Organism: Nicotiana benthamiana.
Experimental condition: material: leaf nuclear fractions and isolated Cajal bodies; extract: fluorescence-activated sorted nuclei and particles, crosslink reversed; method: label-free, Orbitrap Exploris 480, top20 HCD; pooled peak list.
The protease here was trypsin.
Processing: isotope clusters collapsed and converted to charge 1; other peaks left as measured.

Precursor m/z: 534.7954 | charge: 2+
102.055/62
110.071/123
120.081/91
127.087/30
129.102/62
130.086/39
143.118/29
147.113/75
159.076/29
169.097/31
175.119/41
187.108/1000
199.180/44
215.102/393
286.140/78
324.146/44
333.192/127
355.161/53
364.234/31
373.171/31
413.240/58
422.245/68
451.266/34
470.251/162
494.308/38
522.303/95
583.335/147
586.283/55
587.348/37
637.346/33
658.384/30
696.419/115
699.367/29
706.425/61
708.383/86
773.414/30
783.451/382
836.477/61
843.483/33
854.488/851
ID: DVASILHWK
Chance of being right: 99%
Close rivals: none
Mods: none; Monoisotopic mass: 1067.5764 Da; Precursor error: -0.1 ppm; Share of listed intensity explained: 80%; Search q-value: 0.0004; Precursor neutral mass: 1067.576 Da
Labelled peaks:
102.055/62 [?]
110.071/123 [immonium H]
120.081/91 [?]
127.087/30 [?]
129.102/62 [y1-H2O]
130.086/39 [y1-NH3]
143.118/29 [?]
147.113/75 [y1]
159.076/29 [int(AS)]
169.097/31 [?]
175.119/41 [?]
187.108/1000 [a2]
199.180/44 [?]
215.102/393 [b2]
286.140/78 [b3]
324.146/44 [int(HW)]
333.192/127 [y2]
355.161/53 [b4-H2O]
364.234/31 [int(ILH)]
373.171/31 [b4]
413.240/58 [?]
422.245/68 [?]
451.266/34 [int(SILH)]
470.251/162 [y3]
494.308/38 [?]
522.303/95 [?]
583.335/147 [y4]
586.283/55 [?]
587.348/37 [?]
637.346/33 [?]
658.384/30 [?]
696.419/115 [y5]
699.367/29 [?]
706.425/61 [?]
708.383/86 [?]
773.414/30 [?]
783.451/382 [y6]
836.477/61 [y7-H2O]
843.483/33 [?]
854.488/851 [y7]